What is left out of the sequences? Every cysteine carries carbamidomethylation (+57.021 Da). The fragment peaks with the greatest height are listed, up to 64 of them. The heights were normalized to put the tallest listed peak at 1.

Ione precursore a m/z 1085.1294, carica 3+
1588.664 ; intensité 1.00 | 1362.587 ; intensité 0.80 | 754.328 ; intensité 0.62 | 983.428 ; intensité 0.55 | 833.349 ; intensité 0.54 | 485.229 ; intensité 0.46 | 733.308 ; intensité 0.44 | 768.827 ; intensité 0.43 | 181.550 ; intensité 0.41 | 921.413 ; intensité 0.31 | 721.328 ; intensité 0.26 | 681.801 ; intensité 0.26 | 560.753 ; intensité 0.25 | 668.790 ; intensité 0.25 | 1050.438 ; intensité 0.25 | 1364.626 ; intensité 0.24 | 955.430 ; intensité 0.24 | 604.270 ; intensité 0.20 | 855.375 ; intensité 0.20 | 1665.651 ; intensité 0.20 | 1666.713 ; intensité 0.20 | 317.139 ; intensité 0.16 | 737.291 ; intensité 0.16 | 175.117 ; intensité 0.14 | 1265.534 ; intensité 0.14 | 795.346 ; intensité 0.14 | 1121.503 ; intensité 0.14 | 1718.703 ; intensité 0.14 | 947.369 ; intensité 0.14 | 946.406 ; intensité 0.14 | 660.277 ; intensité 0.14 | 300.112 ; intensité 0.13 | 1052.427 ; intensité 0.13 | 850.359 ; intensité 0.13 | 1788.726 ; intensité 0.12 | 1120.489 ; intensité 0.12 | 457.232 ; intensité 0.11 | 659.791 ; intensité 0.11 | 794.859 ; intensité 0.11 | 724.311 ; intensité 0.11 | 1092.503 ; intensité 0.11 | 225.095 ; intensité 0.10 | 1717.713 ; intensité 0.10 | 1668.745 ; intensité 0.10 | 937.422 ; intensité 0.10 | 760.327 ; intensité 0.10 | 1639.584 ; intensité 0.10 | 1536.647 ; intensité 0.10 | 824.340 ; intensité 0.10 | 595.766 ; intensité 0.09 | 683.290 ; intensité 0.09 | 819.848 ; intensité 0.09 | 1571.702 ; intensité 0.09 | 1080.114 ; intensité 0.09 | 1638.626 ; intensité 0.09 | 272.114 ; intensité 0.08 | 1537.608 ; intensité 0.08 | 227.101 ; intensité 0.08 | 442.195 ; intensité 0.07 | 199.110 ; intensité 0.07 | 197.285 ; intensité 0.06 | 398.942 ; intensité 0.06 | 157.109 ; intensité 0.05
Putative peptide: RCPAPGDTQHSEEAEPEPSQEAESGSWER
Confidence in the match: 99%
Mods: only the fixed ones
Monoisotopic mass: 3252.3650 Da
Matched intensity: 74%
Source protein: Mucin-5AC (MUC5AC, P98088)
Neutral mass: 3252.366 Da
Order taken from the database: R1-C2, P3-A4, P5-D7, P16-E17, S19-Q20, S24-E28
Labelled peaks: y1 = 175.117, y6 = 721.328, y7 = 850.359, y8 = 921.413, y9 = 1050.438, y11 = 1265.534, y12 = 1362.587, y12++ = 681.801, y14 = 1588.664, y14++ = 794.859, y15 = 1717.713, b2 = 317.139, b4 = 485.229, b7 = 754.328, b8 = 855.375, b9 = 983.428, b10 = 1120.489, b10++ = 560.753, b11++ = 604.270, b12++ = 668.790, b13++ = 733.308, b14 = 1536.647, b14++ = 768.827, b15++ = 833.349, b17++ = 946.406, y1-H2O = 157.109, b2-NH3 = 300.112, b7-NH3 = 737.291, b12-H2O++ = 659.791, b12-NH3++ = 660.277, b13-H2O++ = 724.311, b14-NH3++ = 760.327, b15-H2O++ = 824.340, a4 = 457.232, a10 = 1092.503, EP internal = 227.101, EPSQ internal = 442.195, y15 M+1 = 1718.703

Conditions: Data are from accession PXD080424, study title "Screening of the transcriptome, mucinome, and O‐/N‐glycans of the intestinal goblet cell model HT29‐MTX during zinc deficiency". The origin of the sample is Homo sapiens. Proteolysis: trypsin. Spectra were recorded on Orbitrap Eclipse using HCD fragmentation.